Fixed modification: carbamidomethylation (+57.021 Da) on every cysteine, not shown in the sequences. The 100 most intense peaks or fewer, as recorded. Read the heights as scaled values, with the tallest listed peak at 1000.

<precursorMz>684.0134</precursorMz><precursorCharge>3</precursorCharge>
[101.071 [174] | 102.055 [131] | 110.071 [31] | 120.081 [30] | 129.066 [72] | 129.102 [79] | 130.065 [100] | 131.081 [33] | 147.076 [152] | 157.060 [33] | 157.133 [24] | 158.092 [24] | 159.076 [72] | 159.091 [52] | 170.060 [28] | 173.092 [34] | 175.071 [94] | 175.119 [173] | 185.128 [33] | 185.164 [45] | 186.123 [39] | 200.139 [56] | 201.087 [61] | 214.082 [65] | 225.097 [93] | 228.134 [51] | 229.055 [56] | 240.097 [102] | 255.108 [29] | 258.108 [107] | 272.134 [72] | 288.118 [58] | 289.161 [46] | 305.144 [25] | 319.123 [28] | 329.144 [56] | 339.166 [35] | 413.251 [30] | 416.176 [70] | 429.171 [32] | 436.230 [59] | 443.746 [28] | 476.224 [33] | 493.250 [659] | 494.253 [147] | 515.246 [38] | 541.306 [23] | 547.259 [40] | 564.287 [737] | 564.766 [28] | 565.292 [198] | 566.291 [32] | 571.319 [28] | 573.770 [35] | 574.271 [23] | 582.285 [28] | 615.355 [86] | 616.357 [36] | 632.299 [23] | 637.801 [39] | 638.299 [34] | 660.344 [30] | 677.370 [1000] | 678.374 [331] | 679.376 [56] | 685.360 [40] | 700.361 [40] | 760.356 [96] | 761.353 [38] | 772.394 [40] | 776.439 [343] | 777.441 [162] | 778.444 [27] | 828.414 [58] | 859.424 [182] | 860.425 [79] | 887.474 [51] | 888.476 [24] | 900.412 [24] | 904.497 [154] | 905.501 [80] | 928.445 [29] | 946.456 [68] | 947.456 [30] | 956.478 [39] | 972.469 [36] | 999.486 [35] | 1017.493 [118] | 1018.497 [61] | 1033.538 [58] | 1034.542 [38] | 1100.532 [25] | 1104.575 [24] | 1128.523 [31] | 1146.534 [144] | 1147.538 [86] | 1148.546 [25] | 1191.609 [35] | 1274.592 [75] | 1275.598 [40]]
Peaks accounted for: y6 677.370, y5 564.287, y4 493.250, y7 776.439, y6 13C 678.374, y5 13C 565.292, b11 859.424, immonium Q 101.071, y1 175.119, y7 13C 777.441, y8 904.497, a2 147.076, y4 13C 494.253, b14 1146.534, immonium E 102.055, b13 1017.493, internal EQ 258.108, internal EQ-H2O 240.097, b10 760.356, b2 175.071, b14 13C 1147.538, y8 13C 905.501, b11 13C 860.425, b15 1274.592, internal GA 129.066, internal SA 159.076, y2-NH3 272.134, internal SAEQ 416.176, b12 946.456, b3-H2O 214.082, internal AE 201.087, b13 13C 1018.497, y3 436.230, y9 1033.538, internal SAE 288.118, internal QV-CO 200.139, internal AEQ 329.144, y6 13C2 679.376, y8-NH3 887.474, internal QV 228.134, y2 289.161, b15 13C 1275.598, y5-NH3 547.259, internal GK 186.123, b15(2+) 637.801, b10 13C 761.353, y9 13C 1034.542, y11 1191.609, b14(2+) 573.770, b13-H2O 999.486, internal AE-CO 173.092, b15(2+) 13C 638.299, internal IA 185.128, y4-NH3 476.224, internal SA-CO 131.081, b2-H2O 157.060, y5 13C2 566.291, b6-H2O 429.171, b14-H2O 1128.523, y6-NH3 660.344, b12 13C 947.456, immonium F 120.081, b12-H2O 928.445, b14-H2O(2+) 564.766, b4 319.123, y7 13C2 778.444, b14 13C2 1148.546, y1-NH3 158.092, y8-NH3 13C 888.476, y10 1104.575, internal IA-CO 157.133, b8 632.299, b14(2+) 13C 574.271
Putative IDs: {"SSGSGAGKGAVSAEQVIAGFNR": "99%"}
Modifications: none
Calculated monoisotopic mass: 2049.0239 Da
Protein: Prefoldin subunit 2 (PFDN2, Q9UHV9)
Neutral mass: 2049.018 Da
Order taken from the database: G3-S4, G5-K8, G9-A10

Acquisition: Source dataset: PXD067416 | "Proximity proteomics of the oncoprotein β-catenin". Taxon: Homo sapiens. Experimental condition: strain: HEK293T; material: cells, streptavidin pull-down of biotinylated proteins; treatment: biotin; dose: 500 µM biotin; time: 3 h biotin labelling; medium: DMEM with 10% fetal bovine serum. Proteins were proteolysed with trypsin. For these measurements the instrument was LTQ Orbitrap Velos and fragmentation was done by HCD.